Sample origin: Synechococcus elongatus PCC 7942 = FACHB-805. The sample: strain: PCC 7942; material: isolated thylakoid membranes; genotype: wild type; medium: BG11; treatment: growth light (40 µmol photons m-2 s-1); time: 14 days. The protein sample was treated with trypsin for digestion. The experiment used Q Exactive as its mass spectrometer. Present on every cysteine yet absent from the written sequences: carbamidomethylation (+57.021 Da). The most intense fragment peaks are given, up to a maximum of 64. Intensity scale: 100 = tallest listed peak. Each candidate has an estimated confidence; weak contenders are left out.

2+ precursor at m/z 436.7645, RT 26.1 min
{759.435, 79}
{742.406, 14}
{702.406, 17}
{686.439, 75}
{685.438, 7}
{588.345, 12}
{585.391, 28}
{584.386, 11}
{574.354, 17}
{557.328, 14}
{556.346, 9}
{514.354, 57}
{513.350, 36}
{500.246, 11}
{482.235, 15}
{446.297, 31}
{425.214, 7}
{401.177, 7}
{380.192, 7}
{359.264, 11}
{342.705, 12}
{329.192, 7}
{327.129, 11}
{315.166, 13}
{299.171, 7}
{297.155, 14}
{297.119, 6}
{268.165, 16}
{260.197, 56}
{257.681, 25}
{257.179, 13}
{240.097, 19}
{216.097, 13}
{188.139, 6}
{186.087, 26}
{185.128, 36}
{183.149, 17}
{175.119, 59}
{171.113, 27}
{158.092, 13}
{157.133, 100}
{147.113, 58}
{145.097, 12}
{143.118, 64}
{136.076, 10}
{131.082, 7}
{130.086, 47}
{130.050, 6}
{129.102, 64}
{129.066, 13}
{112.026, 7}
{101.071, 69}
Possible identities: {"LGQQSVIK": 0.99}
Formula: C38H69N11O12 | Calculated monoisotopic mass: 871.5127 Da | Precursor error: +2.0 ppm | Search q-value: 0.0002
Peak labels:
147.11	y1
260.20	y2
359.26	y3
446.30	y4
574.35	y5
759.44	y7
171.11	b2
299.17	b3
129.10	y1-H2O
130.09	y1-NH3
556.35	y5-H2O
557.33	y5-NH3
342.71	y6-H2O(2+)
742.41	y7-NH3
143.12	a2
297.16	int QSV-H2O
315.17	int QSV
401.18	int GQQS
101.07	imm(Q)